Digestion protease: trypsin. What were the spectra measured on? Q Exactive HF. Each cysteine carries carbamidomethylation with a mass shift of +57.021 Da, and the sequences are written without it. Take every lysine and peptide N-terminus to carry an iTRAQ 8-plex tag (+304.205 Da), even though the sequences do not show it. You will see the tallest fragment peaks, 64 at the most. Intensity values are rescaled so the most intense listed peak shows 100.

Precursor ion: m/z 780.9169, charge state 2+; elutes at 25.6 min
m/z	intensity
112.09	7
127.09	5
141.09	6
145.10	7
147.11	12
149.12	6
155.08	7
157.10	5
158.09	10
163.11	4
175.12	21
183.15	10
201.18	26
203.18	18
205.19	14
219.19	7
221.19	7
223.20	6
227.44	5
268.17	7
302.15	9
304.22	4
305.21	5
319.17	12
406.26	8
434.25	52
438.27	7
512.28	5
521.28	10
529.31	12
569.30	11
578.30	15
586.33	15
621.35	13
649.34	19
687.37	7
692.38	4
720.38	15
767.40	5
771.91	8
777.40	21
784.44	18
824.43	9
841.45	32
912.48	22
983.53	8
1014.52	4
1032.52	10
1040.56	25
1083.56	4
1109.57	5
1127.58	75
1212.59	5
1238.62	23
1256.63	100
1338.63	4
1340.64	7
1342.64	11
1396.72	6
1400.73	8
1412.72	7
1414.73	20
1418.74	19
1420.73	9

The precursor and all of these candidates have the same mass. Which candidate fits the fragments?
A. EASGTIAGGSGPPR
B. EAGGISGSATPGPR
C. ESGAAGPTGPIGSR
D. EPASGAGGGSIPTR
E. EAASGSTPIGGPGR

C
b and y ions matched in the spectrum: 5 for A, 3 for B, 18 for C, 4 for D and 5 for E.

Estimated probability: 99%
Interpreted peaks:
112.09	R-NH3 immonium
127.09	internal-GP-CO
155.08	internal-GP
158.09	y(1)-NH3
175.12	y(1)
302.15	y(3)-NH3
305.21	cleaved tag
319.17	y(3)
406.26	a(1)
434.25	b(1)
512.28	y(5)-NH3
521.28	b(2)
529.31	y(5)
569.30	y(6)-NH3
578.30	b(3)
586.33	y(6)
621.35	a(4)
649.34	b(4)
687.37	y(7)
720.38	b(5)
767.40	y(8)-NH3
771.91	precursor-H2O++
777.40	b(6)
784.44	y(8)
824.43	y(9)-NH3
841.45	y(9)
912.48	y(10)
983.53	y(11)
1014.52	b(9)-H2O
1032.52	b(9)
1040.56	y(12)
1109.57	y(13)-H2O
1127.58	y(13)